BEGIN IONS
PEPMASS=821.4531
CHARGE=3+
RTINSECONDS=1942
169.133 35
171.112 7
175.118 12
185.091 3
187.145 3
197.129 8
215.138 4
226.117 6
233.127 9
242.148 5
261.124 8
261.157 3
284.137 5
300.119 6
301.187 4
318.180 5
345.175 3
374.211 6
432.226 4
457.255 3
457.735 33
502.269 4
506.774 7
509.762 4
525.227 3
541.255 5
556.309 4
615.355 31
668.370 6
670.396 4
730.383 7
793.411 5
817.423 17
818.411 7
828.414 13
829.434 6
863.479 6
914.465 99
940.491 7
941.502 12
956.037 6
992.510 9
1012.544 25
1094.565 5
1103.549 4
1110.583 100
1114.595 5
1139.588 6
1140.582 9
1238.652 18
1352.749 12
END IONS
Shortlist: {"KTDPWSLLAVLGAPVPSDLQAQR": 0.99}
Calculated mass: 2461.3329 Da
Mass error: +1.9 ppm
Intensity explained: 76%
Cleavages seen: 13 of 22
From protein: Superkiller complex protein 2 (SKIC2, Q15477)
Location: 84-106
Species: Homo sapiens
Measured neutral mass: 2461.337 Da
What each peak is:
ion	m/z
y1 +R	175.118
y3 +AQ	374.211
y4 +Q	502.269
y5 +L	615.355
y6 +D	730.383
y8 +PS	914.465
y8²⁺	457.735
y10 +PV	1110.583
y12 +GA	1238.652
b3 +KTD	345.175
b7	828.414
b8 +L	941.502
b9 +A	1012.544
b9²⁺	506.774
b10²⁺ +V	556.309
b13 +LGA	1352.749
b13-NH3²⁺	668.370
PV-CO internal	169.133
AV internal	171.112
PS internal	185.091
PV internal	197.129
GAP internal	226.117
LQ internal	242.148
PW internal	284.137
PSD internal	300.119
PSDLQ internal	541.255

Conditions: In terms of species, the sample is from Homo sapiens. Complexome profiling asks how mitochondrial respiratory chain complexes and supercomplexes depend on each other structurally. The peptides come from proteins digested with trypsin. Instrument: Q Exactive (fragmentation by HCD).